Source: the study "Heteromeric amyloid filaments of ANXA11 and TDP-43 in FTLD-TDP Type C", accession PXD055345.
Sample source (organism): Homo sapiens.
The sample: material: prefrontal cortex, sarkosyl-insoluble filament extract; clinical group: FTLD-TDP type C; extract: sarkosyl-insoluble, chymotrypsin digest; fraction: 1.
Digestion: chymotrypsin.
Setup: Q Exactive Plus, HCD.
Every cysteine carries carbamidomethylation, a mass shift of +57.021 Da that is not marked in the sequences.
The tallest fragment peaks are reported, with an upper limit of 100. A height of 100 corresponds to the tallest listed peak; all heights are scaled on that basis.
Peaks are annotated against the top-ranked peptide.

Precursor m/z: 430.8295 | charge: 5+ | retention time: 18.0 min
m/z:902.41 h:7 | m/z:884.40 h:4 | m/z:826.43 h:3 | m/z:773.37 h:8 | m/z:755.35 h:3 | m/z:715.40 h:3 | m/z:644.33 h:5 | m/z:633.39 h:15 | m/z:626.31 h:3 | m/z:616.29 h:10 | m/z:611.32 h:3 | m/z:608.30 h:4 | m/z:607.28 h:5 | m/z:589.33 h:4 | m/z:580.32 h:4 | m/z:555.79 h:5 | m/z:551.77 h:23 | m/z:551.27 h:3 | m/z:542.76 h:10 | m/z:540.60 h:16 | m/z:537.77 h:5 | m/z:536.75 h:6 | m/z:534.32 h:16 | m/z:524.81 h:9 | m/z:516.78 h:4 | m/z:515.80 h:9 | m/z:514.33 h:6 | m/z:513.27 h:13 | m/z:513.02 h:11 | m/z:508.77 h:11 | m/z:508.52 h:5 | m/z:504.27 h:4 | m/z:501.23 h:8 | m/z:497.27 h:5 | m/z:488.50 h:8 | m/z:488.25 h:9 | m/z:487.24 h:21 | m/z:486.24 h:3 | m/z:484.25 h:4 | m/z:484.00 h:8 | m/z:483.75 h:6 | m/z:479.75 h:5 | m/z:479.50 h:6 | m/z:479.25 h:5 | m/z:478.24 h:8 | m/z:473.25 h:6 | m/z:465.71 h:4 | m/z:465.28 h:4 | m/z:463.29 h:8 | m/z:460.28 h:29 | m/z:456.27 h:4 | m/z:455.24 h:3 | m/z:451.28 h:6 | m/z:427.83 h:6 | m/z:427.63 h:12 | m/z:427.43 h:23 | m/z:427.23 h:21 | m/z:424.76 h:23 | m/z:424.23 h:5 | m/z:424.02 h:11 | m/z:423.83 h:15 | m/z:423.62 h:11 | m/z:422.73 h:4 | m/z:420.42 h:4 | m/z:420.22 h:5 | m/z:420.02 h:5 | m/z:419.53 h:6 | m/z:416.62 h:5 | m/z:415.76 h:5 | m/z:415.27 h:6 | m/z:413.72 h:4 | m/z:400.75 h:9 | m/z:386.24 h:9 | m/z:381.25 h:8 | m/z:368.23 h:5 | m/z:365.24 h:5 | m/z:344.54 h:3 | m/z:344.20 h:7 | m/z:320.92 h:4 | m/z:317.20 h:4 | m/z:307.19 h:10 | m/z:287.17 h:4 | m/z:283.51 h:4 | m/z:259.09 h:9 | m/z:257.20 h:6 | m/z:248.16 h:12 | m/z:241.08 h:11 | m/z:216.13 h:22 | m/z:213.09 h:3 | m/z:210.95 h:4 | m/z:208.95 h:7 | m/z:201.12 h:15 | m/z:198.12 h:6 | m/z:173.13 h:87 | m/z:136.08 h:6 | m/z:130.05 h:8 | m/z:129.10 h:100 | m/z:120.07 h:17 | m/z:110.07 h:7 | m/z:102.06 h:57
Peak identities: 102.06 = y(1)-H2O; 120.07 = y(1); 173.13 = a(2); 198.12 = int(SK-H2O); 201.12 = b(2); 216.13 = int(SK); 241.08 = int(EE-H2O); 248.16 = y(2); 257.20 = int(KK); 259.09 = int(EE); 283.51 = y(8)(3+); 287.17 = int(ASK); 307.19 = y(9)(3+); 317.20 = y(6)(2+); 368.23 = int(KKE-H2O); 381.25 = y(7)(2+); 386.24 = int(KKE); 413.72 = b(7)-H2O(2+); 415.27 = int(ASKK); 415.76 = y(8)-H2O(2+); 422.73 = b(7)(2+); 424.76 = y(8)(2+); 427.23 = precursor-H2O(5+); 427.43 = precursor-NH3(5+); 427.63 = precursor-NH3(5+) M+1; 427.83 = precursor-NH3(5+) M+2; 451.28 = y(9)-H2O(2+); 460.28 = y(9)(2+); 463.29 = y(4); 478.24 = b(8)-H2O(2+); 479.25 = y(13)(3+); 487.24 = b(8)(2+); 515.80 = y(10)-H2O(2+); 524.81 = y(10)(2+); 534.32 = y(5); 542.76 = b(9)-H2O(2+); 551.77 = b(9)(2+); 580.32 = y(11)-H2O(2+); 589.33 = y(11)(2+); 607.28 = b(10)-H2O(2+); 616.29 = b(10)(2+); 633.39 = y(6); 715.40 = b(6); 826.43 = b(7)-H2O
Call: SLKKEEEEEEASKVASKKT (99%)
Modifications: none | Formula: C90H156N24O36 | Monoisotopic mass: 2149.1114 Da | Mass error: -0.1 ppm | Share of listed intensity explained: 56% | Bond coverage: 13 of 18 | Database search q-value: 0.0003 | Protein match: Alpha-internexin (INA, Q16352) | Order not shown by the fragments: S1-L2, K3-E6, S16-K17